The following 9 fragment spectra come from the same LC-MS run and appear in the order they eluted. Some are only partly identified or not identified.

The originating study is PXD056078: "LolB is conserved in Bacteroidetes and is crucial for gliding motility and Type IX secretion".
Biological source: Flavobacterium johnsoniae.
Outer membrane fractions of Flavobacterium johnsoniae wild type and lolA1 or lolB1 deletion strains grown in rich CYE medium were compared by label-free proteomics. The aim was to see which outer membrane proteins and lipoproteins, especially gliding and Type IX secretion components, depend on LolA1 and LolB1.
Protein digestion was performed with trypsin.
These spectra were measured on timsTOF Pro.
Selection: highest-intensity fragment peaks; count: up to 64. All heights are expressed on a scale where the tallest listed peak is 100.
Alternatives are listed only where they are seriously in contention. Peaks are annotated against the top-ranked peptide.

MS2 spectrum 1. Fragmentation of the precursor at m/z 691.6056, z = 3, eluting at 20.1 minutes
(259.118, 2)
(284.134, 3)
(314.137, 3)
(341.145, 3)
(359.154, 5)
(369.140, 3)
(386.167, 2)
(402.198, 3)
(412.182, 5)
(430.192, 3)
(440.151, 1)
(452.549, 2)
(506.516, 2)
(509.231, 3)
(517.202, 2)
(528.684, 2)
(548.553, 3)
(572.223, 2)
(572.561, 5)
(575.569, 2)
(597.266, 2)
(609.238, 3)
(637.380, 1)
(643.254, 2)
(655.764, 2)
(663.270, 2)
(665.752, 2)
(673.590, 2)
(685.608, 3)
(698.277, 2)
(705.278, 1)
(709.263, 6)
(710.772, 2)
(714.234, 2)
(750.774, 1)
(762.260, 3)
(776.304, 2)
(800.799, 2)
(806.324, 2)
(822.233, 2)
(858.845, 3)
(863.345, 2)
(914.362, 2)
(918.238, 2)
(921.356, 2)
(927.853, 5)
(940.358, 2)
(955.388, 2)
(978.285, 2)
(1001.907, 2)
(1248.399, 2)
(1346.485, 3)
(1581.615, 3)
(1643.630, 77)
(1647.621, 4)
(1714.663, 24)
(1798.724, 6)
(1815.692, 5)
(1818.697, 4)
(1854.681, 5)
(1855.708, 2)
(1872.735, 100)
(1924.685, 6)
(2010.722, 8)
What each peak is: 762.260 -> y7 | 1346.485 -> y13 | 1643.630 -> y16 | 1714.663 -> y17 | 1815.692 -> y18 | 1872.735 -> y19 | 359.154 -> b4 | 430.192 -> b5 | 341.145 -> b4-H2O | 412.182 -> b5-H2O | 509.231 -> b6-H2O | 402.198 -> a5 | 685.608 -> p-H2O 3+
Interpretation: AEGTAPEAPAAESESTTEASE plus a calcium ion in place of two protons (+37.947 Da), site not determined (low, 40%)

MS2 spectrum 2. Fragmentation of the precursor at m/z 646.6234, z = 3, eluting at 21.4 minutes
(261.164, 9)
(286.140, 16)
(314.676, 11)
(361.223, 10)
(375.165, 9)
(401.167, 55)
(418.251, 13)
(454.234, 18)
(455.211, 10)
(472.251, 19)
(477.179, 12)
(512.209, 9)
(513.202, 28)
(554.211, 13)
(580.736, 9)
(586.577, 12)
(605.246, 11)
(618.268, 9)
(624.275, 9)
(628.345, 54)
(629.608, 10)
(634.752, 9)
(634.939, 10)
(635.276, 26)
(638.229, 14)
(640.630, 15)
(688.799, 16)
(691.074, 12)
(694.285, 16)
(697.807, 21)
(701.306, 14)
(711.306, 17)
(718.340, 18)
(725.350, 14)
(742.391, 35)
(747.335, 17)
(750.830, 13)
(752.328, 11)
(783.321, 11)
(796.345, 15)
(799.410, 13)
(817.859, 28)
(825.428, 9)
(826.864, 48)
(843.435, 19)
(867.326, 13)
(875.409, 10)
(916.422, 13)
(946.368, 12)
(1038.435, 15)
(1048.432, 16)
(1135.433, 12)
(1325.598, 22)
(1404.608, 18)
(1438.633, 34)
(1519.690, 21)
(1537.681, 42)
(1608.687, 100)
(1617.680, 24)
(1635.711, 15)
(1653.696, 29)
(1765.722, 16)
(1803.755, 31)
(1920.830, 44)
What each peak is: nothing assigned
Interpretation: no peptide assigned

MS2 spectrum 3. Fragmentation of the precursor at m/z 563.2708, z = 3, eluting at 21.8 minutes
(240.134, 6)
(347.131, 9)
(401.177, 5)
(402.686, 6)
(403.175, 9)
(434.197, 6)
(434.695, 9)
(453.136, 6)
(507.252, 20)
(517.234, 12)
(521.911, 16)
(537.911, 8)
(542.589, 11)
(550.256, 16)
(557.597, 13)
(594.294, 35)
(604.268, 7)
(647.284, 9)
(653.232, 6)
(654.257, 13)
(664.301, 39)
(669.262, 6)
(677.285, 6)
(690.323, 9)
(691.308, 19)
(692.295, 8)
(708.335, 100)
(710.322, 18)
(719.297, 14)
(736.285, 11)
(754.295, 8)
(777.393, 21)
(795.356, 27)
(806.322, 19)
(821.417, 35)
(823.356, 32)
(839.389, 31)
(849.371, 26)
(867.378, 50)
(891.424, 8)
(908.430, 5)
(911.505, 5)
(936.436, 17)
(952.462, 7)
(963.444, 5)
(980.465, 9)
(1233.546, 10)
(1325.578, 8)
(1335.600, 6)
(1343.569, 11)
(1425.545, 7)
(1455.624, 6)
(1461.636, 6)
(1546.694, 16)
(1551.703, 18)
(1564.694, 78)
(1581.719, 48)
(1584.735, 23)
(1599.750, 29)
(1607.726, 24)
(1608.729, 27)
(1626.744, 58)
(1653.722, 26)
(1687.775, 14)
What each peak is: 507.252 -> y4 | 594.294 -> y5 | 708.335 -> y6 | 821.417 -> y7 | 754.295 -> b6 | 867.378 -> b7 | 434.197 -> b7 2+ | 980.465 -> b8 | 690.323 -> y6-H2O | 691.308 -> y6-NH3 | 240.134 -> b2-NH3 | 736.285 -> b6-H2O | 849.371 -> b7-H2O | 963.444 -> b8-NH3 | 839.389 -> a7 | 952.462 -> a8 | 557.597 -> p-NH3 3+
Interpretation: QKETQDLLNSC[+57.0215]TVK with an aluminium ion in place of three protons (+23.958 Da) (unlocalised) (low, 40%)

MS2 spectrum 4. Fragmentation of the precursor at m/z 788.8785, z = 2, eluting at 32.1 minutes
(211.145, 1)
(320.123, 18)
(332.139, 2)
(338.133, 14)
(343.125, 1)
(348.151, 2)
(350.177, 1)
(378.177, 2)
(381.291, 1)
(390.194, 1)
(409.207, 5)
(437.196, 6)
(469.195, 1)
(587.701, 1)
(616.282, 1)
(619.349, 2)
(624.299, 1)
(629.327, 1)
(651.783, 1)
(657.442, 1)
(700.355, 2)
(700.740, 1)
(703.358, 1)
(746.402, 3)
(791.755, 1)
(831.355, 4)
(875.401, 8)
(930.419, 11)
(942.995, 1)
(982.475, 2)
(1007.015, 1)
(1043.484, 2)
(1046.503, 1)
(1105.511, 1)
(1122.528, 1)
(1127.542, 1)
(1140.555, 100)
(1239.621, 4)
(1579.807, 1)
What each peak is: 390.194 -> y3 | 831.355 -> y8 | 930.419 -> y9 | 1043.484 -> y10 | 1140.555 -> y11 | 1239.621 -> y12 | 338.133 -> b3 | 437.196 -> b4 | 746.402 -> b7 | 1122.528 -> y11-H2O | 320.123 -> b3-H2O | 629.327 -> b6-H2O | 409.207 -> a4 | 211.145 -> internal PL
Interpretation: SSYVPLVAN[-17.0265]DSAENK (very low, 25%) / SSYVPLVANDSAEN[-17.0265]K (very low, 10%)
The doubt is over which residue is modified.

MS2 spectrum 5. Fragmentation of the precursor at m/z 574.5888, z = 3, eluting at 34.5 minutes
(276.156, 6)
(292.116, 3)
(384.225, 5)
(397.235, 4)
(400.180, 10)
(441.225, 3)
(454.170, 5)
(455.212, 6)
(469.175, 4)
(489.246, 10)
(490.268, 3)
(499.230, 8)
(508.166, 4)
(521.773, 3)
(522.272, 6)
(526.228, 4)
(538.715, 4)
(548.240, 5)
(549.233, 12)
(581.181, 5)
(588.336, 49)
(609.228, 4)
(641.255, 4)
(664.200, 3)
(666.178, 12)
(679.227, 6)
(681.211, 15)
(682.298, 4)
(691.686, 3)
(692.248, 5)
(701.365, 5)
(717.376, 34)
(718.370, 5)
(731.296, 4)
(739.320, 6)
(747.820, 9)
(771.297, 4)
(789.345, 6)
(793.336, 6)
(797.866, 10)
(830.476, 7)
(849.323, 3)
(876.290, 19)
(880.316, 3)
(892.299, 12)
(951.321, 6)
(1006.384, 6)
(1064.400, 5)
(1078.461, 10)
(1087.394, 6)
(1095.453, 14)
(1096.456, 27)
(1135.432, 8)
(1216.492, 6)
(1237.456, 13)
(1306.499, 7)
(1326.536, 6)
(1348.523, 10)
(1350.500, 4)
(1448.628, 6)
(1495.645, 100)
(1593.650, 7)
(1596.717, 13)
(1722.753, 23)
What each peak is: 276.156 -> y2 | 588.336 -> y5 | 717.376 -> y6 | 830.476 -> y7 | 521.773 -> y9 2+ | 747.820 -> y13 2+ | 892.299 -> b9 | 1306.499 -> y11-H2O | 1216.492 -> b12-NH3 | 384.225 -> internal VGIN | 455.212 -> internal PDIE
Interpretation: GAVGINDPDIEVNVEK and an iron(III) ion in place of three protons (+52.911 Da), position not fixed by the fragments (low, 40%)

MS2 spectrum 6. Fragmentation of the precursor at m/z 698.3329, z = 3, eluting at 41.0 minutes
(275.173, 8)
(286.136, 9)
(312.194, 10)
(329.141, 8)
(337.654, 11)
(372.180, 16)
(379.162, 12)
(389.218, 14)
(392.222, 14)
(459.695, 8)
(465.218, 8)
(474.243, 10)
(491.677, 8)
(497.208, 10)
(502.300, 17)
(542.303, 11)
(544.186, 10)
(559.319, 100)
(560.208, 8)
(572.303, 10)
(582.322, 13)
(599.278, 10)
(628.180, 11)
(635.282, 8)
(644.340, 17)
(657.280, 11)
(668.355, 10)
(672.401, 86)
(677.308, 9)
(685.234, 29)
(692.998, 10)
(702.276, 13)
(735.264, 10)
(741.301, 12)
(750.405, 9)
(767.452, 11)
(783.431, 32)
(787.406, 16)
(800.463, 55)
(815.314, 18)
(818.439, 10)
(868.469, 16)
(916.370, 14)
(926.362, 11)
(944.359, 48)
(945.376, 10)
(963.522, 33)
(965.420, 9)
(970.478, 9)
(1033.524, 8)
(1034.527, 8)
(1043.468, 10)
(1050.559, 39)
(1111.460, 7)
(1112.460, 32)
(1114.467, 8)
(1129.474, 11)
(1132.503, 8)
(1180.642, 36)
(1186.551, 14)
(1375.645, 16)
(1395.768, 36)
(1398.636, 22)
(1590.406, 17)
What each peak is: 275.173 -> y2 | 389.218 -> y3 | 502.300 -> y4 | 559.319 -> y5 | 672.401 -> y6 | 800.463 -> y7 | 963.522 -> y8 | 1050.559 -> y9 | 668.355 -> y12 2+ | 286.136 -> b3 | 497.208 -> b5 | 944.359 -> b10 | 542.303 -> y5-NH3 | 783.431 -> y7-NH3 | 392.222 -> y7-NH3 2+ | 1033.524 -> y9-NH3 | 926.362 -> b10-H2O | 1112.460 -> b12-H2O | 379.162 -> internal SYQ | 1034.527 -> y9-NH3 M+1
Interpretation: LGDN[-17.0265]NGFGGEVSYQLGLNQK (very low, 35%) / LGDNN[-17.0265]GFGGEVSYQLGLNQK (very low, 35%)
The doubt is over which residue is modified.

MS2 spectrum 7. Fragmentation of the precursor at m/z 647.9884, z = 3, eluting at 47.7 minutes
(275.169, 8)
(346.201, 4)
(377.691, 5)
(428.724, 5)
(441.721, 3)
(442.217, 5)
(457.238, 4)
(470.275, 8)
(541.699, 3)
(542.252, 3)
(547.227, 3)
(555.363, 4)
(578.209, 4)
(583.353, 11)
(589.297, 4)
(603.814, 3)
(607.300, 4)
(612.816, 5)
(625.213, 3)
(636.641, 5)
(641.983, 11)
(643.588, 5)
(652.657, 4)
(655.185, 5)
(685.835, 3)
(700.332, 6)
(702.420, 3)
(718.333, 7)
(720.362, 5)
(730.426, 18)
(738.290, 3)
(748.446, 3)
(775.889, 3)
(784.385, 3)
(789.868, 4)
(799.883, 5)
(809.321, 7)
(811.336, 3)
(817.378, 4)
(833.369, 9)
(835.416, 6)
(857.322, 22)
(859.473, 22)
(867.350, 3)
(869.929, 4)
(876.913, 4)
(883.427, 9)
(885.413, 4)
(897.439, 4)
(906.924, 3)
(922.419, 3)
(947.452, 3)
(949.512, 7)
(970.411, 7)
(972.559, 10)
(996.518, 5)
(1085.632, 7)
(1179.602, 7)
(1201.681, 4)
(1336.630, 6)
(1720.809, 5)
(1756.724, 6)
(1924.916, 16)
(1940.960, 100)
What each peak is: 275.169 -> y3 | 589.297 -> y6 | 718.333 -> y7 | 857.322 -> y8 | 970.411 -> y9 | 542.252 -> y10 2+ | 470.275 -> b4 | 583.353 -> b5 | 730.426 -> b6 | 859.473 -> b7 | 972.559 -> b8 | 1085.632 -> b9 | 612.816 -> b10 2+ | 869.929 -> b15 2+ | 457.238 -> y5-H2O | 700.332 -> y7-H2O | 603.814 -> b10-H2O 2+ | 1336.630 -> b11-NH3 | 789.868 -> b13-H2O 2+ | 1720.809 -> b15-H2O | 555.363 -> a5 | 641.983 -> p-H2O 3+
Interpretation: RALELFELIDENEAAGK and an aluminium ion in place of three protons (+23.958 Da), position not fixed by the fragments (fairly high, 90%)
Species: Flavobacterium johnsoniae

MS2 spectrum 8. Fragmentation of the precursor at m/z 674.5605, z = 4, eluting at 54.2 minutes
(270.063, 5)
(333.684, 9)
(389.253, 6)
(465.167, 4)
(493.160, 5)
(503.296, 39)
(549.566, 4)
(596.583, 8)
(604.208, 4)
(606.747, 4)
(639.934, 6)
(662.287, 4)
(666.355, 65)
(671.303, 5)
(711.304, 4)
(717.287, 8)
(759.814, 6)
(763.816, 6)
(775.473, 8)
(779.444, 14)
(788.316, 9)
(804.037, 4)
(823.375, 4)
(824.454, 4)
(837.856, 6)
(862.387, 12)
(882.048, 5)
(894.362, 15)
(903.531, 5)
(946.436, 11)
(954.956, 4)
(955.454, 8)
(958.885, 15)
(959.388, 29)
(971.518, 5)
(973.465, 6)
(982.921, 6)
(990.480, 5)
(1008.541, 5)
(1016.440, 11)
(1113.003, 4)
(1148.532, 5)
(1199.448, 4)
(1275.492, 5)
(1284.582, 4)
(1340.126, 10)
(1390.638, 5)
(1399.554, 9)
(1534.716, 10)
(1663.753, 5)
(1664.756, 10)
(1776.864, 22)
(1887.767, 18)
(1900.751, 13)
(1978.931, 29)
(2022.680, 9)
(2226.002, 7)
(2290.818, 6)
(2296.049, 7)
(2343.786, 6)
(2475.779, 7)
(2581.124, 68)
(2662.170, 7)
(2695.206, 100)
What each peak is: 389.253 -> y4 | 503.296 -> y5 | 666.355 -> y6 | 333.684 -> y6 2+ | 779.444 -> y7 | 1534.716 -> y13 | 1663.753 -> y14 | 1776.864 -> y15 | 1978.931 -> y17 | 1113.003 -> y19 2+ | 2296.049 -> y20 | 1148.532 -> y20 2+ | 804.037 -> y21 3+ | 717.287 -> b7 | 788.316 -> b8 | 823.375 -> y14-H2O 2+
Interpretation: LGDNADMAMIELVDFNELYNGGKK with a potassium ion in place of a proton (+37.956 Da) (unlocalised) (fairly high, 90%)
Species: Flavobacterium johnsoniae

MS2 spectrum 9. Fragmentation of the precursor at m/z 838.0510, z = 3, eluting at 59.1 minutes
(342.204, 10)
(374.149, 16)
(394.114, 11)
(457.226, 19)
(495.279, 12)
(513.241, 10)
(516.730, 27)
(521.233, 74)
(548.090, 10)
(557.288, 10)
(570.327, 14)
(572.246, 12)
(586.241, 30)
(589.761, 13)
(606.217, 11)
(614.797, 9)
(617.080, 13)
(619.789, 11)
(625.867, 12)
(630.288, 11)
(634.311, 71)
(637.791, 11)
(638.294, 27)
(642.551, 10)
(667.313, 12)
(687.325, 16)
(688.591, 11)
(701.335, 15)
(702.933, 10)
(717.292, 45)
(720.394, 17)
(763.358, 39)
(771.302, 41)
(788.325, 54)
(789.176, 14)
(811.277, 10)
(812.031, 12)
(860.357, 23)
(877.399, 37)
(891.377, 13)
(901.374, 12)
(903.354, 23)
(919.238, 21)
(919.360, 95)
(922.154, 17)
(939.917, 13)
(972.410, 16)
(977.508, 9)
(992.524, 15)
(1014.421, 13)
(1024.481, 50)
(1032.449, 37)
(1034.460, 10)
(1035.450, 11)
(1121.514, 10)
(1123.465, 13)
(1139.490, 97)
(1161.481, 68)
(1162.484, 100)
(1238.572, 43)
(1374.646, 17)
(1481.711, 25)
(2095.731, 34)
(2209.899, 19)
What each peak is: 521.233 -> y5 | 634.311 -> y6 | 763.358 -> y7 | 877.399 -> y8 | 1024.481 -> y9 | 1139.490 -> y10 | 1238.572 -> y11 | 619.789 -> y11 2+ | 586.241 -> b6 | 717.292 -> b7 | 788.325 -> b8 | 919.360 -> b9 | 1032.449 -> b10 | 1161.481 -> b11 | 667.313 -> y12-H2O 2+ | 771.302 -> b8-NH3 | 1014.421 -> b10-H2O | 457.226 -> internal ELVD
Interpretation: LGDNADMAMIELVDFNELYN[-17.0265]GGK (medium, 70%)